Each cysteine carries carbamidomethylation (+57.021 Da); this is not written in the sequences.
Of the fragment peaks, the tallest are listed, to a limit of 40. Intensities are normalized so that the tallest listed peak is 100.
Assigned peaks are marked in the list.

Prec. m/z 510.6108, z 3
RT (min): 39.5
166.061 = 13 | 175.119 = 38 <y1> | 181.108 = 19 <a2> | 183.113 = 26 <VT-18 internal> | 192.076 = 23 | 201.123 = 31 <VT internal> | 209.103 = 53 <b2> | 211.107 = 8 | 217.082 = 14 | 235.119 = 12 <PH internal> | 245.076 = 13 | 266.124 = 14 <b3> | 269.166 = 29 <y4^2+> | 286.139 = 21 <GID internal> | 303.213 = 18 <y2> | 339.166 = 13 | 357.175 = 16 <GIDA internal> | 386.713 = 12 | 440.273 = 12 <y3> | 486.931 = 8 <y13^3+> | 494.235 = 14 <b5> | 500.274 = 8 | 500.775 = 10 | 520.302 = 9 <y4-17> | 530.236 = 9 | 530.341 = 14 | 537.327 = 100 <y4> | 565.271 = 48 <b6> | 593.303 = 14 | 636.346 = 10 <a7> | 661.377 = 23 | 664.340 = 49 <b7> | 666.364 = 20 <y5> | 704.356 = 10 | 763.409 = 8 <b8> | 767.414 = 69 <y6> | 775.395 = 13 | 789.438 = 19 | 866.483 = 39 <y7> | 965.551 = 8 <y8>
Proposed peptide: AHGIDAVVTEPHKR - 99%
Precursor error: -0.3 ppm
Backbone bonds with an ion: 12 of 13
From protein: NADH-ubiquinone oxidoreductase family protein (SPO0482, Q5LW61)
Position in protein: 67-80
Species: Ruegeria pomeroyi
Measured neutral mass: 1528.811 Da
Residues whose order the peaks leave open: I4-D5

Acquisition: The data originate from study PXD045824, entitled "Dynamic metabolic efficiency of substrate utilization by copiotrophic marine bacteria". Species listed for the study: Alteromonas macleodii and Ruegeria pomeroyi DSS-3. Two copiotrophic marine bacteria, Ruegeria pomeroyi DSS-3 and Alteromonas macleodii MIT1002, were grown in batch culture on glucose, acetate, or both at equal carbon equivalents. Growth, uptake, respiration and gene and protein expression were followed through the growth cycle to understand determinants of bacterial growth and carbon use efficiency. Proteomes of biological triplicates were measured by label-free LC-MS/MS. Conditions of this sample: strain: DSS-3; material: cells; medium: glucose + acetate. Proteins were digested with trypsin. Acquisition was done on Orbitrap Fusion.